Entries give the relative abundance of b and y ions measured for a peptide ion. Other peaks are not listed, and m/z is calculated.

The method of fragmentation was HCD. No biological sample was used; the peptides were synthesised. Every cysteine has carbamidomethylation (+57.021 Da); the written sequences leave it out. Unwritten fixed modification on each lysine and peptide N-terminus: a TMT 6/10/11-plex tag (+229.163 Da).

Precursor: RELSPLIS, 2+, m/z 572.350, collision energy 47
BEGIN PEAKS
106.050:5% [y_1]
219.134:10% [y_2]
332.218:5% [y_3]
358.219:77% [b_4(2+)]
386.271:39% [b_1]
406.745:100% [b_5(2+)]
463.287:30% [b_6(2+)]
515.314:30% [b_2]
516.303:4% [y_5]
628.398:20% [b_3]
629.387:5% [y_6]
715.430:37% [b_4]
812.483:23% [b_5]
925.567:23% [b_6]
END PEAKS

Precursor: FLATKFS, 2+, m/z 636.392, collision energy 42
BEGIN PEAKS
377.239:100% [b_1]
448.276:26% [y_6(2+)]
490.323:42% [b_2]
510.336:12% [b_5(2+)]
561.360:37% [b_3]
583.871:7% [b_6(2+)]
610.376:13% [y_3]
662.407:20% [b_4]
711.424:19% [y_4]
782.461:22% [y_5]
895.545:18% [y_6]
END PEAKS

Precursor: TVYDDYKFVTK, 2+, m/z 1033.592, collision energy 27
BEGIN PEAKS
331.218:16% [b_1]
376.276:32% [y_1]
430.286:21% [b_2]
477.323:34% [y_2]
576.392:12% [y_3]
593.350:12% [b_3]
622.394:100% [y_6(2+)]
679.908:74% [y_7(2+)]
708.377:70% [b_4]
723.460:20% [y_4]
795.434:25% [b_9(2+)]
823.404:80% [b_5]
845.958:20% [b_10(2+)]
868.487:14% [y_10(2+)]
1080.718:9% [y_5]
1243.781:46% [y_6]
1343.725:12% [b_7]
1358.808:33% [y_7]
1473.835:7% [y_8]
1589.862:11% [b_9]
1636.899:7% [y_9]
1690.909:6% [b_10]
END PEAKS

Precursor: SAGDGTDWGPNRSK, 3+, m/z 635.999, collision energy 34
BEGIN PEAKS
537.306:100% [y_7(2+)]
560.288:12% [b_4]
673.854:17% [y_10(2+)]
833.384:25% [b_7]
END PEAKS

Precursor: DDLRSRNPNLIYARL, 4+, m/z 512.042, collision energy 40
BEGIN PEAKS
132.102:2% [y_1]
324.852:1% [b_6(3+)]
345.197:16% [b_1]
359.240:5% [y_3]
433.232:2% [b_9(3+)]
460.224:100% [b_2]
470.927:2% [b_10(3+)]
491.620:82% [y_12(3+)]
508.621:2% [b_11(3+)]
522.303:35% [y_4]
529.314:47% [y_13(3+)]
562.976:2% [b_12(3+)]
567.657:1% [y_14(3+)]
592.323:3% [b_8(2+)]
615.359:1% [y_10(2+)]
635.388:16% [y_5]
649.344:2% [b_9(2+)]
658.875:5% [y_11(2+)]
705.886:2% [b_10(2+)]
748.472:5% [y_6]
762.428:1% [b_11(2+)]
862.515:1% [y_7]
959.567:3% [y_8]
END PEAKS

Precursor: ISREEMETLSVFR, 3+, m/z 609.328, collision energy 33
BEGIN PEAKS
175.119:94% [y_1]
293.697:5% [b_3(2+)]
322.187:5% [y_2]
343.254:8% [b_1]
358.219:7% [b_4(2+)]
422.740:37% [b_5(2+)]
488.260:7% [b_6(2+)]
508.288:46% [y_4]
552.781:29% [b_7(2+)]
603.305:82% [b_8(2+)]
621.372:33% [y_5]
659.847:27% [b_9(2+)]
703.363:100% [b_10(2+)]
722.420:55% [y_6]
742.364:19% [y_12(2+)]
752.898:30% [b_11(2+)]
826.432:24% [b_12(2+)]
851.462:31% [y_7]
982.503:42% [y_8]
1111.545:6% [y_9]
1240.588:8% [y_10]
END PEAKS

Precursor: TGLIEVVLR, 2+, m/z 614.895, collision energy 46
BEGIN PEAKS
175.119:100% [y_1]
288.203:13% [y_2]
331.218:13% [b_1]
387.271:8% [y_3]
388.239:25% [b_2]
486.340:28% [y_4]
501.323:71% [b_3]
614.407:50% [b_4]
728.466:6% [y_6]
743.450:100% [b_5]
841.551:4% [y_7]
842.518:23% [b_6]
898.572:10% [y_8]
941.587:4% [b_7]
END PEAKS

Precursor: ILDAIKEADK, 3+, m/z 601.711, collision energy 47
BEGIN PEAKS
343.254:65% [b_1]
376.276:99% [y_1]
456.338:22% [b_2]
491.303:15% [y_2]
524.824:6% [y_5(2+)]
556.876:5% [b_6(2+)]
562.340:27% [y_3]
571.365:100% [b_3]
581.366:3% [y_6(2+)]
616.884:17% [y_7(2+)]
621.397:4% [b_7(2+)]
642.402:42% [b_4]
674.398:5% [y_8(2+)]
691.382:25% [y_4]
714.429:10% [b_9(2+)]
730.940:3% [y_9(2+)]
755.486:20% [b_5]
1048.640:3% [y_5]
END PEAKS

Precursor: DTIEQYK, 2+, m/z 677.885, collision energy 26
BEGIN PEAKS
345.197:67% [b_1]
376.276:33% [y_1]
539.339:33% [y_2]
559.329:67% [b_3]
667.398:67% [y_3]
688.371:100% [b_4]
796.440:67% [y_4]
816.430:67% [b_5]
909.524:33% [y_5]
979.493:33% [b_6]
1010.572:100% [y_6]
END PEAKS

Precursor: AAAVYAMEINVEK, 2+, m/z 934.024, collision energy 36
BEGIN PEAKS
301.207:44% [b_1]
372.244:51% [b_2]
376.276:89% [y_1]
443.282:98% [b_3]
505.318:40% [y_2]
542.350:100% [b_4]
604.387:23% [y_3]
705.413:55% [b_5]
718.430:43% [y_4]
776.450:50% [b_6]
831.514:34% [y_5]
907.491:25% [b_7]
960.556:19% [y_6]
1036.533:43% [b_8]
1091.597:15% [y_7]
1149.618:20% [b_9]
1325.697:19% [y_9]
END PEAKS

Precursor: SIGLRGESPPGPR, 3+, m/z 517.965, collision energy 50
BEGIN PEAKS
175.119:46% [y_1]
213.627:4% [y_4(2+)]
262.153:4% [y_5(2+)]
272.172:14% [y_2]
317.202:61% [b_1]
329.193:12% [y_3]
378.750:12% [b_5(2+)]
407.261:4% [b_6(2+)]
426.246:53% [y_4]
430.286:34% [b_2]
471.782:49% [b_7(2+)]
487.308:100% [b_3]
515.298:35% [b_8(2+)]
523.299:40% [y_5]
561.804:2% [y_11(2+)]
563.825:3% [b_9(2+)]
600.392:25% [b_4]
610.331:30% [y_6]
612.351:4% [b_10(2+)]
796.395:20% [y_8]
942.557:3% [b_7]
1029.589:2% [b_8]
END PEAKS

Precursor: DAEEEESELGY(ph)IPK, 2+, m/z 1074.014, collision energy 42
BEGIN PEAKS
345.197:41% [b_1]
376.276:23% [y_1]
416.234:17% [b_2]
473.328:100% [y_2]
545.277:29% [b_3]
586.413:6% [y_3]
674.319:25% [b_4]
803.362:20% [b_5]
886.464:3% [y_5]
932.405:18% [b_6]
1019.437:11% [b_7]
1148.479:15% [b_8]
1261.563:5% [b_9]
1318.585:7% [b_10]
1561.615:1% [b_11]
END PEAKS

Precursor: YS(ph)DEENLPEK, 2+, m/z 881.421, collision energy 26
BEGIN PEAKS
376.276:39% [y_1]
393.234:20% [b_1]
505.318:5% [y_2]
560.232:7% [b_2]
602.371:100% [y_3]
675.259:18% [b_3]
715.455:18% [y_4]
804.301:5% [b_4]
829.498:18% [y_5]
933.344:8% [b_5]
958.541:12% [y_6]
1047.387:9% [b_6]
1087.583:22% [y_7]
1160.471:15% [b_7]
1202.610:12% [y_8]
1386.566:2% [b_9]
END PEAKS

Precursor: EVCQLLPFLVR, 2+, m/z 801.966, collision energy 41
BEGIN PEAKS
175.119:75% [y_1]
274.187:9% [y_2]
359.213:95% [b_1]
387.271:7% [y_3]
429.284:8% [y_7(2+)]
458.281:38% [b_2]
534.340:3% [y_4]
618.312:36% [b_3]
631.393:43% [y_5]
744.477:15% [y_6]
746.370:100% [b_4]
857.561:13% [y_7]
859.455:80% [b_5]
972.539:45% [b_6]
985.619:11% [y_8]
1069.591:1% [b_7]
1145.650:24% [y_9]
1216.660:3% [b_8]
1244.718:21% [y_10]
END PEAKS